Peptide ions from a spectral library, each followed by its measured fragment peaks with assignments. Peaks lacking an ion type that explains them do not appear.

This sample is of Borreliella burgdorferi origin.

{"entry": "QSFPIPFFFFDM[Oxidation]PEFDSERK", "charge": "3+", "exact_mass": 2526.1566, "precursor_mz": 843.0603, "ms2": {"120.081": [73, "imm. F"],"183.149": [44, "internal PI-CO"],"188.103": [11, "a2"],"198.087": [19, "b2-H2O"],"199.071": [8, "b2-NH3"],"211.144": [12, "internal PI"],"216.098": [21, "b2"],"217.134": [29, "internal FP-CO"],"227.103": [5, "internal PE"],"245.129": [51, "internal FP"],"267.150": [10, "internal FF-CO"],"295.144": [11, "internal FF"],"303.214": [10, "y2"],"345.156": [25, "b3-H2O"],"346.140": [5, "b3-NH3"],"363.167": [19, "b3"],"391.194": [5, "y6²⁺"],"392.198": [35, "internal PFF"],"410.172": [6, "internal FFD"],"442.211": [7, "b4-H2O"],"443.193": [10, "b4-NH3"],"504.244": [10, "y8²⁺"],"519.290": [27, "y4"],"539.267": [16, "internal PFFF"],"555.294": [21, "b5-H2O"],"634.316": [11, "y5"],"686.336": [6, "internal PFFFF"],"781.386": [20, "y6"],"799.415": [8, "b7-H2O"],"801.362": [21, "internal PFFFFD"],"823.880": [8, "y13-CH4SO²⁺"],"855.879": [8, "y13²⁺"],"910.430": [12, "y7"],"945.940": [27, "y15-CH4SO²⁺"],"946.446": [37, "y15-CH4SO²⁺ iso1"],"947.475": [6, "b8-NH3"],"969.435": [5, "y15-NH3²⁺"],"977.940": [34, "y15²⁺"],"1007.481": [100, "y8"],"1090.518": [30, "y9-CH4SO"],"1154.516": [25, "y9"],"1205.545": [24, "y10-CH4SO"],"1269.543": [20, "y10"],"1352.611": [22, "y11-CH4SO"],"1355.646": [8, "b11-H2O"],"1356.648": [8, "b11-H2O iso1"],"1416.612": [24, "y11"],"1499.680": [18, "y12-CH4SO"],"1563.678": [16, "y12"],"1646.748": [12, "y13-CH4SO"],"1710.748": [8, "y13"],"1711.750": [9, "y13 iso1"],"1890.873": [9, "y15-CH4SO"],"1954.864": [6, "y15"],"1955.869": [9, "y15 iso1"]}}
P(correct): 99%

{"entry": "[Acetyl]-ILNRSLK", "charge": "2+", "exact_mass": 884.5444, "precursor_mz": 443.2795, "ms2": {"84.081": [25, "imm. K-NH3"],"86.097": [83, "imm. L/I"],"87.055": [3, "imm. N"],"112.087": [4, "imm. R-NH3"],"129.102": [56, "y1-H2O"],"130.086": [31, "y1-NH3"],"147.113": [49, "y1"],"201.124": [5, "internal SL"],"242.187": [4, "y2-H2O"],"260.197": [30, "y2"],"269.187": [5, "b2"],"384.236": [9, "internal LNR"],"434.767": [9, "p-NH3²⁺"],"598.368": [18, "a5"],"609.336": [22, "b5-NH3"],"626.363": [100, "b5"],"711.452": [9, "a6"],"722.420": [3, "b6-NH3"],"739.447": [12, "b6"]}}
P(correct): 95%

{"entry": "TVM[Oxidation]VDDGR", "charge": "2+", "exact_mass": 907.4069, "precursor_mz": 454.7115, "ms2": {"88.040": [7, "imm. D"],"173.129": [100, "a2"],"201.124": [19, "b2"],"232.141": [25, "y2"],"347.168": [14, "y3"],"462.196": [18, "y4"],"561.264": [30, "y5"],"644.301": [57, "y6-CH4SO"],"708.299": [43, "y6"]}}
P(correct): 99%